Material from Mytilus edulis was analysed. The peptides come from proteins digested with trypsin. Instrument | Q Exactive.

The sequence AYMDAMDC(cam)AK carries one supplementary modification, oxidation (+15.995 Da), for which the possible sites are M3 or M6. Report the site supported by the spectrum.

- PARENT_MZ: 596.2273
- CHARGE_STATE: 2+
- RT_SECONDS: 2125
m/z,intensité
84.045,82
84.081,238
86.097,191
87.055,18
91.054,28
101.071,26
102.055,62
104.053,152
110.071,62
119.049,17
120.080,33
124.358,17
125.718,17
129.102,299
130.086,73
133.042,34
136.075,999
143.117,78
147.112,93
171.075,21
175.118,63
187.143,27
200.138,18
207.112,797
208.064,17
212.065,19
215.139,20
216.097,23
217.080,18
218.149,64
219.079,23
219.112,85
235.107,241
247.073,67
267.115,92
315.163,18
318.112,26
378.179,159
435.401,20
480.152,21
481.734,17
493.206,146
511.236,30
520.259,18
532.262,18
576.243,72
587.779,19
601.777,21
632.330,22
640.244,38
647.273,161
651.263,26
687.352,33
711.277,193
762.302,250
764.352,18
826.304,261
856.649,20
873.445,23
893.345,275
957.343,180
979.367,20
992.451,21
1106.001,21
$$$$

When tested against y5 at 640.244, y6 at 711.277 and y7 at 826.304, the placement at M6 holds and the placement at M3 does not. The peptide is AYMDAM(ox)DC(cam)AK; the site is M6.

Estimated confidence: almost certain
Peak assignments:
* 136.075 = immonium Y
* 207.112 = a2
* 129.102 = y1-H2O
* 893.345 = y8-CH4SO
* 826.304 = y7
* 762.302 = y7-CH4SO
* 235.107 = b2
* 84.081 = immonium K-NH3
* 711.277 = y6
* 957.343 = y8
* 378.179 = y3
* 104.053 = immonium M
* 493.206 = y4
* 147.112 = y1
* 130.086 = y1-NH3
* 576.243 = y5-CH4SO
* 247.073 = int(MD)
* 218.149 = y2
* 640.244 = y5
* 133.042 = immonium C(cam)
* 318.112 = int(MDA)
* 219.079 = int(AM(ox))
* 200.138 = y2-H2O